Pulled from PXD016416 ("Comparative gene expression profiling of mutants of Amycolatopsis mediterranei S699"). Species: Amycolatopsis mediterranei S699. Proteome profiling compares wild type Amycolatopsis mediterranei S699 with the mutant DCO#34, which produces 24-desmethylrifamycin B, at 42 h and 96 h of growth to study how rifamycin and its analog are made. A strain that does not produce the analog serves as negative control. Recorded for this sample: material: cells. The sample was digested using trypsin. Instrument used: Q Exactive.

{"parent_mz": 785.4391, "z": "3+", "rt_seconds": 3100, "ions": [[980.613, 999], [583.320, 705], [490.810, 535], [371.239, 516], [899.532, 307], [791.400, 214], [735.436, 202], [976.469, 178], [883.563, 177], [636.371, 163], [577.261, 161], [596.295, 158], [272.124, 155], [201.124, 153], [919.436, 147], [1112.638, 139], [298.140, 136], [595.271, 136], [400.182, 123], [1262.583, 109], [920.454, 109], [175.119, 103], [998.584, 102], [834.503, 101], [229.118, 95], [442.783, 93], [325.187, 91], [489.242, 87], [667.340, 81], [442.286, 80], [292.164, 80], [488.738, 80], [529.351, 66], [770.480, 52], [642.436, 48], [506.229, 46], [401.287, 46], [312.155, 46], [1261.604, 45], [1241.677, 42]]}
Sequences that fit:
1. EPAPEAPVQGVDALPPGSALLVVK (high, 90%)
Monoisotopic mass: 2353.2893 Da
Bond coverage: 7 of 23
Precursor neutral mass: 2353.295 Da
Ion assignments: 272.124 = int(GVD) | 298.140 = b3 | 325.187 = int(PVQ) | 400.182 = int(QGVD) | 442.286 = y9^2+ | 490.810 = y10^2+ | 506.229 = b5-18 | 577.261 = b6-18 | 595.271 = b6 | 791.400 = b8 | 883.563 = y9 | 976.469 = b10 | 980.613 = y10 | 1261.604 = b13